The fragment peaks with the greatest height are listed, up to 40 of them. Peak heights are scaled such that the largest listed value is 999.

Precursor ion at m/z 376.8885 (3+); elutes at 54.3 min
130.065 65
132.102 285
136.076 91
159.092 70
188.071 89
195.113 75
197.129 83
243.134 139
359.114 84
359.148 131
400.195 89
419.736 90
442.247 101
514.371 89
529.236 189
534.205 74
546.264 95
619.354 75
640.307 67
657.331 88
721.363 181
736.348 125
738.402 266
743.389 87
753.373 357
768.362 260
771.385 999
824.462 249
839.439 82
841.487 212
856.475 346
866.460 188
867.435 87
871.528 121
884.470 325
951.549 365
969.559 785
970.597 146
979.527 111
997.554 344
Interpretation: ERNNTRLLL, very high, 99%
Formula: C47H85N17O15; Calculated monoisotopic mass: 1127.6411 Da; Matched intensity: 51%; Bonds covered: 5 of 8; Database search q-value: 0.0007; Measured neutral mass: 1127.644 Da; Order taken from the database: E1-N3, N4-T5
Fragment assignments: 132.102 -> y1 | 400.195 -> b3 | 514.371 -> y4 | 743.389 -> a6 | 753.373 -> b6-18 | 771.385 -> b6 | 856.475 -> a7 | 866.460 -> b7-18 | 884.470 -> b7 | 969.559 -> a8 | 997.554 -> b8

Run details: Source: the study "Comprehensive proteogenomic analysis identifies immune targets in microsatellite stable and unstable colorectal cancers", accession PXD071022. Sample from Homo sapiens. Sample conditions: material: primary tumor tissue (colon); clinical group: colorectal adenocarcinoma; extract: HLA class I peptides (W6/32 immunoprecipitation). Digestion protocol: none (no protease). The spectra were recorded on Orbitrap Ascend.